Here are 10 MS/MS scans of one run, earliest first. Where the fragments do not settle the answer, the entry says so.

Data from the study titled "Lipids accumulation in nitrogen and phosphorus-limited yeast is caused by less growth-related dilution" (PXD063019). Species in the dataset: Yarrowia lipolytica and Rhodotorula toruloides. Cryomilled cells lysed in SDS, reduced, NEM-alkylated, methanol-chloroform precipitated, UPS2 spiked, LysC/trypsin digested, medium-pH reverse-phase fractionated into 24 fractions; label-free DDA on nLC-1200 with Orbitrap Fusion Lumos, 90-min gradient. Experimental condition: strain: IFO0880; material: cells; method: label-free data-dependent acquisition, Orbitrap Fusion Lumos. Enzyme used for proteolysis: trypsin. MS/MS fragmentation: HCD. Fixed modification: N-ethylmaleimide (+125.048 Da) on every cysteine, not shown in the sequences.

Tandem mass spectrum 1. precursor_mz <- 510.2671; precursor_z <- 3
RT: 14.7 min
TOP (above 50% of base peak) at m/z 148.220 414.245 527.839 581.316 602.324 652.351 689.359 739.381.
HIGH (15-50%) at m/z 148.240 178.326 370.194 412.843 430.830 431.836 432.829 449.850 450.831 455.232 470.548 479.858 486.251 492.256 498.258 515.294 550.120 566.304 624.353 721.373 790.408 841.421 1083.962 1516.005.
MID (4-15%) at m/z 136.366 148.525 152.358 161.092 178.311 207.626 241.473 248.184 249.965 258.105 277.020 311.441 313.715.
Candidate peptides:
1) GARPAGAASTSSTPAAR | fairly confident
Modified residues: none
Annotation:
414.245 y4
207.626 y4(2+)
515.294 y5
602.324 y6
689.359 y7
790.408 y8
581.316 b7
652.351 b8
739.381 b9
370.194 b9(2+)
498.258 y5-NH3
721.373 b9-H2O
455.232 b11-H2O(2+)
624.353 a8

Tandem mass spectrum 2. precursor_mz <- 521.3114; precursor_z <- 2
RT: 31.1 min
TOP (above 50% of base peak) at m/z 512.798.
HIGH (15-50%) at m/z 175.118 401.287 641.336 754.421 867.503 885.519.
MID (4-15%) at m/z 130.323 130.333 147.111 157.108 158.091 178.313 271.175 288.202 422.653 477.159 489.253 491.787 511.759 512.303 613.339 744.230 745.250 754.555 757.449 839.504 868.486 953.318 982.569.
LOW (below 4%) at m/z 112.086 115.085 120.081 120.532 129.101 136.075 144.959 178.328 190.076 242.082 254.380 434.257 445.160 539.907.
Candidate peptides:
1) RQQVELLR | fairly confident
Modified residues: none
Annotation:
175.118 y1
288.202 y2
401.287 y3
757.449 y6
885.519 y7
641.336 b5
754.421 b6
867.503 b7
434.257 b7(2+)
157.108 y1-H2O
158.091 y1-NH3
271.175 y2-NH3
868.486 y7-NH3
613.339 a5
839.504 a7
512.798 precursor-NH3(2+)
112.086 Imm-R-NH3

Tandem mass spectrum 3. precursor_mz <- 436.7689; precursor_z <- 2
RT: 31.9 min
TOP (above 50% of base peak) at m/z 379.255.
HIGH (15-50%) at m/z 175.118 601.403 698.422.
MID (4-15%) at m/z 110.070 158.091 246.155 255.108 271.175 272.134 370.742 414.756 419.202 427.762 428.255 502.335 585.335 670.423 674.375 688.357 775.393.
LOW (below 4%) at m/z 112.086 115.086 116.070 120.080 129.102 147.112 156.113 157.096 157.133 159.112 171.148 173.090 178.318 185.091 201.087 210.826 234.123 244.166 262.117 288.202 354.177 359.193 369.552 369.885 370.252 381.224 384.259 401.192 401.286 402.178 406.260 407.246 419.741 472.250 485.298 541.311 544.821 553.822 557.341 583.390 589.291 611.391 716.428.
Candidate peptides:
1) DRVTILR | fairly confident
Modified residues: none
Annotation:
175.118 y1
288.202 y2
401.286 y3
502.335 y4
601.403 y5
379.255 y6(2+)
272.134 b2
472.250 b4
585.335 b5
698.422 b6
158.091 y1-NH3
271.175 y2-NH3
384.259 y3-NH3
583.390 y5-H2O
370.252 y6-H2O(2+)
370.742 y6-NH3(2+)
255.108 b2-NH3
354.177 b3-NH3
557.341 a5
670.423 a6
427.762 precursor-H2O(2+)
428.255 precursor-NH3(2+)
112.086 Imm-R-NH3

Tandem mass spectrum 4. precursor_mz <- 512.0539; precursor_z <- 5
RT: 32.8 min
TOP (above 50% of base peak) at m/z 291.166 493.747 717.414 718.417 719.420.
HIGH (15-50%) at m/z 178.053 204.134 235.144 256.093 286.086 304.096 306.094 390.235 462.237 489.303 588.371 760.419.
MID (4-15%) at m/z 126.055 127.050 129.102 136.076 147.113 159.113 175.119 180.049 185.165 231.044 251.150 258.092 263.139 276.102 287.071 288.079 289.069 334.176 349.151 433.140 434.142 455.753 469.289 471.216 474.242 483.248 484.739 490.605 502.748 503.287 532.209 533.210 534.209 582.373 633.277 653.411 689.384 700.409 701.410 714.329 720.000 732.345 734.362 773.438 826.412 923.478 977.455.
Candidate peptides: unassigned

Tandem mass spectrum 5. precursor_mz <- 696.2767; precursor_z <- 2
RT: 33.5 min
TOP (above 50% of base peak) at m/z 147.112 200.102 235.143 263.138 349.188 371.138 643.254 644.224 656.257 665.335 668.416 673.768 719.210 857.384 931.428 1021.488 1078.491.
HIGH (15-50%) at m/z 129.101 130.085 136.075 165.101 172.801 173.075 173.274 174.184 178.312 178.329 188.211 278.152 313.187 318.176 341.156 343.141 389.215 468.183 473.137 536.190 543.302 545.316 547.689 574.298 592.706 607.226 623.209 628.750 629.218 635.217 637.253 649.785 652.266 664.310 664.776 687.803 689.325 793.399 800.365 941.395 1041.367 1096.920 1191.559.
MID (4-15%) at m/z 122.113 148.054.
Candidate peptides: unassigned

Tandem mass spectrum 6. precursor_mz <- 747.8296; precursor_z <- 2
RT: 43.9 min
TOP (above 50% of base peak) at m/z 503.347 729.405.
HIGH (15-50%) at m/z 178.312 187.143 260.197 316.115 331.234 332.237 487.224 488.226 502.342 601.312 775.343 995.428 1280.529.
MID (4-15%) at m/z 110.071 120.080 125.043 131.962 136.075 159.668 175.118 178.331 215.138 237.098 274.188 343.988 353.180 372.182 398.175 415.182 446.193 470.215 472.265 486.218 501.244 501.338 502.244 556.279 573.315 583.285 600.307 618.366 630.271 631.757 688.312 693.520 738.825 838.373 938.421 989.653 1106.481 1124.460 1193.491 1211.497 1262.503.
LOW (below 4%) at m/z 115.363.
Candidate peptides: no peptide assigned

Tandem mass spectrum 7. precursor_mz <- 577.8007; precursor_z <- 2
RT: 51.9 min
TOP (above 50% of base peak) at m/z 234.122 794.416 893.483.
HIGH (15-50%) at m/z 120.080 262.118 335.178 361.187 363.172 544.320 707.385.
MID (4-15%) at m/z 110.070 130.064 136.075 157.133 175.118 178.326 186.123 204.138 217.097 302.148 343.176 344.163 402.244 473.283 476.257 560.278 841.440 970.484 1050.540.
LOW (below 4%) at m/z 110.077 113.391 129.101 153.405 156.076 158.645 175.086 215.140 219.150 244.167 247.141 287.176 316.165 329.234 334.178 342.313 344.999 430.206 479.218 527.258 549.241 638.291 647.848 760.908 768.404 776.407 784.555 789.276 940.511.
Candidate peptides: no confident match

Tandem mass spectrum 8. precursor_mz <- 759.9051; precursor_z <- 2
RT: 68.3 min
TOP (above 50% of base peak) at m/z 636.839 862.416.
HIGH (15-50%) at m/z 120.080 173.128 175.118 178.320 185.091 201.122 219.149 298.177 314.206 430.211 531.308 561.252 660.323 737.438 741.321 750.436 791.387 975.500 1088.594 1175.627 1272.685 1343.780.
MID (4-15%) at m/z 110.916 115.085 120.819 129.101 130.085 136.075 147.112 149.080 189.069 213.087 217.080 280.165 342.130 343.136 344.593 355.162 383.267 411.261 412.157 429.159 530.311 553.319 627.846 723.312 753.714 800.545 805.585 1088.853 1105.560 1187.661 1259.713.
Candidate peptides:
1) FVPSLIATEADVEK | confident
Modified residues: none
Annotation:
147.112 y1
791.387 y7
862.416 y8
975.500 y9
1088.594 y10
1175.627 y11
1272.685 y12
636.839 y12(2+)
130.085 y1-NH3
627.846 y12-H2O(2+)
219.149 a2
280.165 internal PSL-H2O
298.177 internal PSL
411.261 internal PSLI
120.080 Imm-F

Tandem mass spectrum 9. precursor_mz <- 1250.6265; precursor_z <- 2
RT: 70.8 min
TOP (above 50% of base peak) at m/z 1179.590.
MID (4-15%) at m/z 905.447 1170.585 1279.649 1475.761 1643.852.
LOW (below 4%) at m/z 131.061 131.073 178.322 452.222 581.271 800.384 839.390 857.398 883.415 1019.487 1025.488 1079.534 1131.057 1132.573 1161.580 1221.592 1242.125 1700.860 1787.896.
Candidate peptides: unidentified

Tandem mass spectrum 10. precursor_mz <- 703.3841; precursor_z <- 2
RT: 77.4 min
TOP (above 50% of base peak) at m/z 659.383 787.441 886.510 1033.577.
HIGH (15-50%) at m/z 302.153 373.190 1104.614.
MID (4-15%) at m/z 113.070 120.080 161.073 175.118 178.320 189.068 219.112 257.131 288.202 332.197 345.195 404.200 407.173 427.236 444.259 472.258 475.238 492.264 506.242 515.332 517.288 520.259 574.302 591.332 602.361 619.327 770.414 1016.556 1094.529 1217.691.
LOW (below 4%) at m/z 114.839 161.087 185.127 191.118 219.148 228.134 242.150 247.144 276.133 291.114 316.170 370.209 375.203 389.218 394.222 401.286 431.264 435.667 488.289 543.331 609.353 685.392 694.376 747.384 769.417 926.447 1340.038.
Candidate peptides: none found